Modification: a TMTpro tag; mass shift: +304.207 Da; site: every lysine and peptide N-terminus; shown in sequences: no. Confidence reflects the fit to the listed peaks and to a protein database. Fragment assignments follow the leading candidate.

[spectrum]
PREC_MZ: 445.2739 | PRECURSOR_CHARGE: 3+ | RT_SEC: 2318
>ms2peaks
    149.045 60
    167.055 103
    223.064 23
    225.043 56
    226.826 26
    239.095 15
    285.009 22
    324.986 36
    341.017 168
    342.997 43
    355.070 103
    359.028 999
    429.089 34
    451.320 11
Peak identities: y1 451.320
Potential peptides:
1) DAIHAAK (prob. 0.60)

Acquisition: Protein digestion was performed with trypsin. Instrument for these spectra: Orbitrap Fusion Lumos.